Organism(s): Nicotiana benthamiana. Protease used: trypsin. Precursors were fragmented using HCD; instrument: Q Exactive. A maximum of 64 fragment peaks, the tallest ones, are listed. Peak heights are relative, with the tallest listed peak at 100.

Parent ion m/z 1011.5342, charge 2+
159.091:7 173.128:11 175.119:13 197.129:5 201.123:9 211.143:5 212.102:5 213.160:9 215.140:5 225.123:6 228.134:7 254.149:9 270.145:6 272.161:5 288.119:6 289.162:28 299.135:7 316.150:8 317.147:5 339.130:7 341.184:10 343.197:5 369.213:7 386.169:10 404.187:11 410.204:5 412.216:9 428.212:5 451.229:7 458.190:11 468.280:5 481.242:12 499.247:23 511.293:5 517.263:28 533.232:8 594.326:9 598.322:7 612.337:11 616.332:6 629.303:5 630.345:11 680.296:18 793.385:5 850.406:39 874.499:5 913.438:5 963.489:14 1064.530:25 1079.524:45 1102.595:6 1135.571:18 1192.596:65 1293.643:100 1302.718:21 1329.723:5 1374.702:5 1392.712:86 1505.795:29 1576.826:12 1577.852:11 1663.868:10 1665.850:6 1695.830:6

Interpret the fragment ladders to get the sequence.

A precursor at m/z 1011.5342 with charge 2+ means a neutral mass of 2021.054 Da.

y ladder, starting at 19.018 for water plus a proton, read from the C-terminus:
y1 175.119: +156.101 = R
y2 289.162: +114.043 = N
y3 404.187: +115.025 = D
y4 533.232: +129.045 = E
y5 680.296: +147.064 = F
y6 793.385: +113.089 = L/I
y7 850.406: +57.021 = G
y8 963.489: +113.083 = L/I
y9 1064.530: +101.041 = T
y10 1135.571: +71.041 = A
y11 1192.596: +57.025 = G
y12 1293.643: +101.047 = T
y13 1392.712: +99.069 = V
y14 1505.795: +113.083 = L/I
y15 1576.826: +71.031 = A
y16 1663.868: +87.042 = S
Difference between MH+ and the last y ion: 358.19 = a gap, left open

The b ladder begins at 1.007 (a proton) and is read from the N-terminus:
b2 201.123: +200.116 = possibly L/I + S, or T + V
b? 517.263: +316.140 = possibly C(+57.02) + R
b? 630.345: +113.082 = L/I

Joining the ladders at b 201.123 and y 1663.868: 158.08 = possibly A + S, or G + T

That gives [200.116 Da][158.08 Da]SALVTGATLGLFEDNR; these steps do not settle the rest. L is written for L/I.

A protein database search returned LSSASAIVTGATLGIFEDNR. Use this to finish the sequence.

- LS: calculated 200.116, observed 200.116
- SA: calculated 158.069, observed 158.08
Calculated mass 2021.043 Da; observed 2021.054 Da.

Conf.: highly likely
Peak annotations:
y1: 175.119
y2: 289.162
y3: 404.187
y4: 533.232
y5: 680.296
y6: 793.385
y7: 850.406
y8: 963.489
y9: 1064.530
y10: 1135.571
y11: 1192.596
y12: 1293.643
y13: 1392.712
y14: 1505.795
y15: 1576.826
y16: 1663.868
b2: 201.123
b6: 517.263
b7: 630.345
y13-H2O: 1374.702
b3-H2O: 270.145
b4-H2O: 341.184
b5-H2O: 428.212
b6-H2O: 499.247
b7-H2O: 612.337
a2: 173.128
internal TL-H2O: 197.129
internal IV: 213.160
internal TL: 215.140
internal SAI-H2O: 254.149
internal SAI: 272.161
internal SASA: 317.147
internal ASAI: 343.197